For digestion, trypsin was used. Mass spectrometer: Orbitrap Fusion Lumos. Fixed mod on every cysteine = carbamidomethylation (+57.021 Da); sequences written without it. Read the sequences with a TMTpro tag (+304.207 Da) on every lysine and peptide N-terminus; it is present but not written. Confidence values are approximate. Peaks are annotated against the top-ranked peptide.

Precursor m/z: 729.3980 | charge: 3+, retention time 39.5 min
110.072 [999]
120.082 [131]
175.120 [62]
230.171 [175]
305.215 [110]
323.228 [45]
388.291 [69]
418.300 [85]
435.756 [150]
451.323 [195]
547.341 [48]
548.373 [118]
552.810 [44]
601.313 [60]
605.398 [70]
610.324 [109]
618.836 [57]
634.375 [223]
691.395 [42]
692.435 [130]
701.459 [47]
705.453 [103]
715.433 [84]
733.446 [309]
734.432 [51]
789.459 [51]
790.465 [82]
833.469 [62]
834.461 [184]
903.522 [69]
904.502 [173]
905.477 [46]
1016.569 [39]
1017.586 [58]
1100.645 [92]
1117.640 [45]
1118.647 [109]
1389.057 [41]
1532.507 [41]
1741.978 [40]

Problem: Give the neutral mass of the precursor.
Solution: The neutral mass is 2185.172 Da, from (m/z − 1.00728) × 3.

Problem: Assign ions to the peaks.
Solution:
110.072 immonium H
120.082 immonium F
305.215 cleaved tag
418.300 b1+
435.756 b5++
451.323 y1+
547.341 b2+
548.373 y2+
552.810 b7++
601.313 b8-H2O++
605.398 y3+
610.324 b8++
634.375 b3+
692.435 y4+
705.453 a4+
715.433 b4-H2O+
733.446 b4+
1017.586 b6+

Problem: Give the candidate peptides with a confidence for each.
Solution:
- IESVHFSDQFSGPK | near certain

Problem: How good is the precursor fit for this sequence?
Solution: Taking 729.3961 as the calculated m/z, the error equals +2.6 ppm.